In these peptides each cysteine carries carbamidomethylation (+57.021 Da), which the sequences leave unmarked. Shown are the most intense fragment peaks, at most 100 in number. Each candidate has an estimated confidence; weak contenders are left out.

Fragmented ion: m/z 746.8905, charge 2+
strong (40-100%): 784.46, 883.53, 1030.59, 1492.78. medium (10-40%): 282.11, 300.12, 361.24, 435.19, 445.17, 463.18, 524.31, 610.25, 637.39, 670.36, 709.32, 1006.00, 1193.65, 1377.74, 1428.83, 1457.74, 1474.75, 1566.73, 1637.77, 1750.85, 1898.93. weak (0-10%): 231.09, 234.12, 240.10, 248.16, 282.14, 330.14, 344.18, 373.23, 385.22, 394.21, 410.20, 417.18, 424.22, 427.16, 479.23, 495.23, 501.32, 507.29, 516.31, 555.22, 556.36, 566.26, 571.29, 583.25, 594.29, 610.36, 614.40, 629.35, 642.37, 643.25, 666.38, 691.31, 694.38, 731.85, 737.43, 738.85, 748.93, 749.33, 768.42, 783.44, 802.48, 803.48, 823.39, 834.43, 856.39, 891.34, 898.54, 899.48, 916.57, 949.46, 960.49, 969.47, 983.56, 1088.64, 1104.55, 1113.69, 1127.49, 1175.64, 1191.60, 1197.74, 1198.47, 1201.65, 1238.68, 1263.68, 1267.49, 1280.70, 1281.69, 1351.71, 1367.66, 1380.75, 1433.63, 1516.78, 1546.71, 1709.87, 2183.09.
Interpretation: DPSYFVFLYLTK (high, 99%)
Mods: none
Molecular formula: C75H105N13O19
Calculated monoisotopic mass: 1491.7650 Da
Matched intensity: 59%
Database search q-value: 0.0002
Taxon: Mus musculus
Measured neutral mass: 1491.766 Da
Order not shown by the fragments: T11-K12
Peak labels:
ion	m/z
y2 +TK	248.16
y3 +L	361.24
y4 +Y	524.31
y5 +L	637.39
y6 +F	784.46
y7 +V	883.53
y8 +F	1030.59
y9 +Y	1193.65
y10 +S	1280.70
y11 +P	1377.74
b3 +DPS	300.12
b4 +Y	463.18
b5 +F	610.25
b6 +V	709.32
b7 +F	856.39
b8 +L	969.47
y8-17^2+	507.29
y9-18	1175.64
b3-18	282.11
b4-18	445.17
b6-18	691.31
a4	435.19
prec	1492.78
int(FVF)	394.21
int(FLY)	424.22
int(PSYF)	495.23
int(PSYFV)	594.29

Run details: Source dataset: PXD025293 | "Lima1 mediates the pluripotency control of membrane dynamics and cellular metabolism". Taxonomy: Mus musculus. The study examines the role of Lima1 in mouse embryos and pluripotent stem cells, including its control by the naive pluripotency circuit and its function in membrane blebbing and mitochondrial energetics. This proteomics dataset identifies potential Lima1 interactors by proximity-dependent biotinylation followed by enrichment of biotinylated peptides. Sample details: treatment: proximity-dependent biotinylation of Lima1 interactors; extract: anti-biotin antibody enrichment of biotinylated peptides. The protease here was trypsin. The instrument was timsTOF Pro. The peak lists were processed by MaxQuant, which moves fragments of known charge to their 1+ m/z.